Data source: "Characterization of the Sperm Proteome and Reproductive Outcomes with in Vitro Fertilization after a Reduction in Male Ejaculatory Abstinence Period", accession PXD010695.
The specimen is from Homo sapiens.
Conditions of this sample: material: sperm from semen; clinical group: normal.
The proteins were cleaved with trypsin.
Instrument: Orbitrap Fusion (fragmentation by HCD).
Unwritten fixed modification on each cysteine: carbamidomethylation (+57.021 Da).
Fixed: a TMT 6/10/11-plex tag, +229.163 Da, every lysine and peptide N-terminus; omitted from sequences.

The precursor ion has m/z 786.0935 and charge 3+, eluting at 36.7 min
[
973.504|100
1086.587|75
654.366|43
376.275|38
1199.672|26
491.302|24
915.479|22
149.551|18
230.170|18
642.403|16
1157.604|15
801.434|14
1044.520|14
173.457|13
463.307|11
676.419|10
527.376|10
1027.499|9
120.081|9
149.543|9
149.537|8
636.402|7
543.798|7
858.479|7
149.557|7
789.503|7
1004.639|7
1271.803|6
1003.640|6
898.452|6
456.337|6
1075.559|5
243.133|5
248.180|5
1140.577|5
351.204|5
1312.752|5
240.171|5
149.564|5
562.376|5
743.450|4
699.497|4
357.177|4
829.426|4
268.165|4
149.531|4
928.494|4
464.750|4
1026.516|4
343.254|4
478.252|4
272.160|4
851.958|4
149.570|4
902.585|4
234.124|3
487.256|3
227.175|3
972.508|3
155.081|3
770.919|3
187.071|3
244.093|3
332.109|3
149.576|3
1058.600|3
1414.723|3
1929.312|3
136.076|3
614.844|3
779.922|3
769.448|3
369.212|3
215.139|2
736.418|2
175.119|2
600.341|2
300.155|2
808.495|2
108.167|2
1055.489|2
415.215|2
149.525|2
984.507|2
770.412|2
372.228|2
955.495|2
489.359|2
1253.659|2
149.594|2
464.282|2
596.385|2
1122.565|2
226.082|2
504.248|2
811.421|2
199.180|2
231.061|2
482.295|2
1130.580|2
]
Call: LLADTDDLILENFYDK
Certainty: high, 99%
Modified residues: only the fixed ones
Calculated mass: 2355.2615 Da
Error: -1.2 ppm
Explained intensity: 66%
Source protein: Calmegin (CLGN, O14967)
Measured neutral mass: 2355.259 Da
Stretches of unproven order: none
Identified fragments:
  120.08 imm(F)
  136.08 imm(Y)
  187.07 int AD
  199.18 int LI-CO
  215.14 int LE-CO
  226.08 int EN-H2O
  227.18 int LI
  230.17 intact tag
  231.06 int DD
  243.13 int LE
  244.09 int EN
  300.16 int LAD
  332.11 int DTD
  343.25 b1+
  357.18 int LEN
  376.28 y1+
  456.34 b2+
  491.30 y2+
  504.25 int LENF
  527.38 b3+
  642.40 b4+
  654.37 y3+
  743.45 b5+
  801.43 y4+
  858.48 b6+
  898.45 y5-NH3+
  915.48 y5+
  955.50 b7-H2O+
  973.50 b7+
  1026.52 y6-H2O+
  1027.50 y6-NH3+
  1044.52 y6+
  1058.60 a8+
  1086.59 b8+
  1140.58 y7-NH3+
  1157.60 y7+
  1199.67 b9+
  1253.66 y8-NH3+
  1312.75 b10+